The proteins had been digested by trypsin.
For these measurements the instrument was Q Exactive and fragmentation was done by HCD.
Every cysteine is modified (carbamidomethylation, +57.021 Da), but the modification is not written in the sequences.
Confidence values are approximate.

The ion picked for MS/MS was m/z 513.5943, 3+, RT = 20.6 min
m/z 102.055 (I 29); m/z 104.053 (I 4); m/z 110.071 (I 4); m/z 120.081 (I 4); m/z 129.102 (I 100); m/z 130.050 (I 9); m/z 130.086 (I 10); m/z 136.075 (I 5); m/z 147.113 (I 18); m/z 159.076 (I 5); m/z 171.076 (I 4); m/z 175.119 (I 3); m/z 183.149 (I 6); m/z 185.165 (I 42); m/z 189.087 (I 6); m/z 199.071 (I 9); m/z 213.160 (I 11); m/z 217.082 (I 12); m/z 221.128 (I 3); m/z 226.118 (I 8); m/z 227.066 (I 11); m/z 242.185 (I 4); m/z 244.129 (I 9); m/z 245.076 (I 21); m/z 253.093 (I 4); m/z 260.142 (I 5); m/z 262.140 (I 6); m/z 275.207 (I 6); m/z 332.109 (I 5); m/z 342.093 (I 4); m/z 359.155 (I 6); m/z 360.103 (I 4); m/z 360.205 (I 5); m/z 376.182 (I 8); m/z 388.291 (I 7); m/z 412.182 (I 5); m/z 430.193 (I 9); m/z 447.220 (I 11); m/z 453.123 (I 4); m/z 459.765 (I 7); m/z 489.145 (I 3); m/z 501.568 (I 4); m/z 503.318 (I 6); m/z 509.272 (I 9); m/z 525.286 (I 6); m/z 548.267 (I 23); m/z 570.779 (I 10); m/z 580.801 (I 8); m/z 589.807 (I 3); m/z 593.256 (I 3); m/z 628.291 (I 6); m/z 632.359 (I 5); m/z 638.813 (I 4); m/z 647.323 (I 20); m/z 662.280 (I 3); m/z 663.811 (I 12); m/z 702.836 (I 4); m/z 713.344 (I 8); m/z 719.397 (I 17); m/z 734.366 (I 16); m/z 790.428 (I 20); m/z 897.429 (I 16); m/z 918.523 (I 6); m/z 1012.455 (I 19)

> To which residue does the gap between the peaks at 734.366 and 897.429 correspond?
The separation is 163.063, consistent with tyrosine (Y) at residue mass 163.063.

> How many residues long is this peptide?
It contains 14 residues.

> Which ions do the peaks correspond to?
y1 +K	147.113
y2 +S[+27.9949]	262.140
y3 +N	376.182
y4 +A	447.220
y5 +T	548.267
y7 +SV	734.366
y8 +Y	897.429
y9 +D	1012.455
y10++ +K	570.779
y11++ +D	628.291
y12++ +A	663.811
y13++ +V	713.344
b2 +IV	213.160
y1-H2O	129.102
y1-NH3	130.086
y2-H2O	244.129
y3-NH3	359.155
y4-NH3	430.193
a2	185.165
Imm-Y	136.075

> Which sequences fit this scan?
{"IVADKDYSVTANS[+27.9949]K": "probable, 90%"}

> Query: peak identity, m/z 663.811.
m/z 663.811 is y12++: the last 12 residues (ADKDYSVTANSK), charge 2+.

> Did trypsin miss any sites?
1 in total, after K5.

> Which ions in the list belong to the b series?
b2.

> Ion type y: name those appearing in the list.
y1, y2, y3, y4, y5, y7, y8, y9, y10, y11, y12 and y13.